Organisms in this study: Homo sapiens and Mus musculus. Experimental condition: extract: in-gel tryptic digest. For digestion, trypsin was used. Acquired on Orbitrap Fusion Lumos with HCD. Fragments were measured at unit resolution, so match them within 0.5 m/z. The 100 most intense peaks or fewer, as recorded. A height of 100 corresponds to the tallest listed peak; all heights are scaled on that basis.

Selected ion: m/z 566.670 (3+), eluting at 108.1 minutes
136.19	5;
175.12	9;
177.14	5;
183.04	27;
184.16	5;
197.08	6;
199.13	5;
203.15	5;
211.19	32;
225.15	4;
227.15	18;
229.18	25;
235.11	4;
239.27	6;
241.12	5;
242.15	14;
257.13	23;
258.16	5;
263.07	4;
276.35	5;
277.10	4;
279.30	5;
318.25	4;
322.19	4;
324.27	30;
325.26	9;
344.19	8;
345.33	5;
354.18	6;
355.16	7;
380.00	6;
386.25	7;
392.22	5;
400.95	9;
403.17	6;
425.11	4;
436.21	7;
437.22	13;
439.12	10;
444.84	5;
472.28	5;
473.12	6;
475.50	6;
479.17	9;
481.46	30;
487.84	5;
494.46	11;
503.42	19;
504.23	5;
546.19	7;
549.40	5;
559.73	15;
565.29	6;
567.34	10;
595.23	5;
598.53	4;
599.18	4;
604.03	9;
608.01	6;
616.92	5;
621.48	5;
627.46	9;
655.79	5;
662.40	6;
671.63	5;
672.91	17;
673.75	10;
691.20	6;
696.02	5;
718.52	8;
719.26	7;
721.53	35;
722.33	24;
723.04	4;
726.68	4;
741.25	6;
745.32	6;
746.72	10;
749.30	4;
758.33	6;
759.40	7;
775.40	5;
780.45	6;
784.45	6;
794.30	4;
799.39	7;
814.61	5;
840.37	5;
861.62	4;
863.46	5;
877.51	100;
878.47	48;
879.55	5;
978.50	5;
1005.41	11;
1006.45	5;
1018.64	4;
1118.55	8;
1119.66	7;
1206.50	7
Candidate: (ac)-LTPLILKPFGNSISR
Match confidence: moderate
Not ruled out: none found
Fragment ions:
mz,ion
175.12,y1
780.45,y7
877.51,y8
439.12,y8 2+
1005.41,y9
503.42,y9 2+
1118.55,y10
559.73,y10 2+
672.91,y12 2+
721.53,y13 2+
481.46,y13 3+
257.13,b2
354.18,b3
662.40,b12 2+
494.46,y9-H2O 2+
229.18,a2
878.47,y8 iso1
1006.45,y9 iso1
1119.66,y10 iso1